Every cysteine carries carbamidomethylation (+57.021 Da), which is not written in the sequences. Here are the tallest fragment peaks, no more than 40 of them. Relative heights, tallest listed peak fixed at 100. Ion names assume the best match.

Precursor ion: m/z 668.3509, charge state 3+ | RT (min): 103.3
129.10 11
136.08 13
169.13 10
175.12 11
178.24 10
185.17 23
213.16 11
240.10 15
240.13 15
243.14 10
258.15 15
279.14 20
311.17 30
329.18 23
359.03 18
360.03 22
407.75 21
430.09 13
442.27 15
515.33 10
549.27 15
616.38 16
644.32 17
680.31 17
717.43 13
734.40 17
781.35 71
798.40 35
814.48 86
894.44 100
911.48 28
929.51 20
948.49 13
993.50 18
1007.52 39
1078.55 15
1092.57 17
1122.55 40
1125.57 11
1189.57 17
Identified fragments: 175.12 (y1 +R); 515.33 (y4 +ILN); 616.38 (y5 +T); 717.43 (y6 +T); 814.48 (y7 +P); 407.75 (y7++); 929.51 (y8 +D); 1092.57 (y9 +Y); 644.32 (b6); 798.40 (b8 +PG); 911.48 (b9 +I); 1189.57 (b11 +YD); 734.40 (b8-CH4SO); 1125.57 (b11-CH4SO); 442.27 (internal TILN); 136.08 (Imm-Y)
Top candidate: RPVM[Oxidation]SGPGIYDPTTILNR (confident)
Share of listed intensity explained: 38% | Backbone bonds with an ion: 9 of 17 | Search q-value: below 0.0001 | Protein: Protein cornichon homolog 1 (cni-1, Q22361) | Position in protein: 92-109 | Protein's organism: Caenorhabditis elegans | Order taken from the database: R1-G6, P7-G8, I15-N17

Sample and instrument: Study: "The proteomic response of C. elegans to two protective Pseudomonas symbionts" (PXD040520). Sample source (organism): Caenorhabditis elegans. Sample conditions: material: whole body; genotype: wild type; treatment: Escherichia coli OP50 (control); time: 12 h post L4 (young adult); medium: peptone-free medium plates. Enzyme: trypsin. Mass spectrometer: Orbitrap Fusion Lumos. Fragmentation method: HCD.